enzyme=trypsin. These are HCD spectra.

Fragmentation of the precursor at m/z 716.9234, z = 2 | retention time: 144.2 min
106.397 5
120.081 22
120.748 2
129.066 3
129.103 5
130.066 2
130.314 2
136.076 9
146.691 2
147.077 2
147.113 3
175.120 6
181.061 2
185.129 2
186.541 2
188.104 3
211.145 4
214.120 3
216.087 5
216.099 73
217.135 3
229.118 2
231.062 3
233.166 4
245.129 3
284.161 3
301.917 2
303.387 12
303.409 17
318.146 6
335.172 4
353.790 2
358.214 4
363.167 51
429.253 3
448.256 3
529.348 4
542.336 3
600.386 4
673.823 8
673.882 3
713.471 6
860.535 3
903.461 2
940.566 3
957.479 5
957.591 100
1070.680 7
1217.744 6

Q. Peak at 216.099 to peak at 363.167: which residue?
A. A residue mass of 147.068, that of phenylalanine (F), matches the observed gap of 147.068.

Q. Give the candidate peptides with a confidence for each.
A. TNFLPFIALLQR
Posterior probability: 99%
Next best: none

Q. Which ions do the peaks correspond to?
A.
* 957.59 = y8
* 216.10 = b2
* 363.17 = b3
* 120.08 = F immonium
* 1070.68 = y9
* 175.12 = y1
* 1217.74 = y10
* 713.47 = y6
* 358.21 = internal FLP
* 335.17 = a3
* 600.39 = y5
* 529.35 = y4
* 211.15 = internal LP
* 245.13 = internal PF
* 860.54 = y7
* 217.14 = internal PF-CO
* 429.25 = internal PFIA
* 542.34 = internal PFIAL
* 188.10 = a2
* 940.57 = y8-NH3
* 185.13 = internal IA

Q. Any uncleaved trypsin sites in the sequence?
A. No missed cleavages.

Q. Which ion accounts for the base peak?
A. m/z 957.591 = y8; the last 8 residues (PFIALLQR), charge 1+.

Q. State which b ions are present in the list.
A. b2 and b3.